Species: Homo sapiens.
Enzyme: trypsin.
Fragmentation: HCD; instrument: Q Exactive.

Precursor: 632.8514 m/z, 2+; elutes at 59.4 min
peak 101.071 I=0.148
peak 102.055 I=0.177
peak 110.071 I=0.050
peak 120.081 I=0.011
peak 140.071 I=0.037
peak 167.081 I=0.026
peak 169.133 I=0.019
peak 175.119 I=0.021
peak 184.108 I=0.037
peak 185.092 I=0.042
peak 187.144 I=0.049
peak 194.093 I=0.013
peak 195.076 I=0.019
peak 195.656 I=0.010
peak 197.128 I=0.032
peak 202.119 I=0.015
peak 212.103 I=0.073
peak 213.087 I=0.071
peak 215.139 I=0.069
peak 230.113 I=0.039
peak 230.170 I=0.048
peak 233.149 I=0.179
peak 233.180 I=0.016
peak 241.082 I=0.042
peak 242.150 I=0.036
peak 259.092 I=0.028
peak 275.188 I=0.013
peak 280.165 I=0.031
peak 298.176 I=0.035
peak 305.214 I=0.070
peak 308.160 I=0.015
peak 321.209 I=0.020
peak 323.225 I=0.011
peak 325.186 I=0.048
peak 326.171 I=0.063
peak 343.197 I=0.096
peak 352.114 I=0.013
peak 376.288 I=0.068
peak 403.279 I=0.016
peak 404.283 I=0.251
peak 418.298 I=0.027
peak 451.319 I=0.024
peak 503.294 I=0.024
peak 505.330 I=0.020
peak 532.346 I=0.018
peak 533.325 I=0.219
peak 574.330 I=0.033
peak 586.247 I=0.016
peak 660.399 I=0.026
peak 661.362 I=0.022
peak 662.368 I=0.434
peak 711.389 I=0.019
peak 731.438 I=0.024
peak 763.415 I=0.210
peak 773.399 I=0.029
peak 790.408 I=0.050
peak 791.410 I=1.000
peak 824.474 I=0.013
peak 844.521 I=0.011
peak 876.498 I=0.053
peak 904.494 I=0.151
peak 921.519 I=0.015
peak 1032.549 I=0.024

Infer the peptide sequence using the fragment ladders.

Precursor (2+) at m/z 632.8514: neutral mass 1263.688 Da.

b series, N-terminal residue first, counted from a proton (1.007):
b1 404.283: +403.276 = V with the terminal +304.21
b2 533.325: +129.042 = E
b3 662.368: +129.043 = E
b4 791.410: +129.042 = E
b5 904.494: +113.084 = L/I
b6 1032.549: +128.055 = Q
Step from the final b ion to the whole peptide (MH+ - H2O): 214.14 = possibly L/I + T

Result: [TMTpro]-VEEELQ[214.14 Da], incomplete where a mass is shown. Any L could be I.

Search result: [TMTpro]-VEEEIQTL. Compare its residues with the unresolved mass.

Gap 214.14 -> TL (214.132)
The whole peptide comes to 1263.688 Da, against 1263.688 measured.

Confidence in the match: firm, 98%
Annotated peaks: 101.07 = imm. Q, 102.06 = imm. E, 202.12 = internal QT-CO, 212.10 = internal QT-H2O, 215.14 = y(2)-H2O, 230.11 = internal QT, 233.15 = y(2), 241.08 = internal EE-H2O, 242.15 = internal IQ, 259.09 = internal EE, 305.21 = tag ion, 343.20 = y(3)-H2O, 376.29 = a(1), 404.28 = b(1), 505.33 = a(2), 533.33 = b(2), 662.37 = b(3), 763.42 = a(4), 773.40 = b(4)-H2O, 791.41 = b(4), 876.50 = a(5), 904.49 = b(5), 1032.55 = b(6)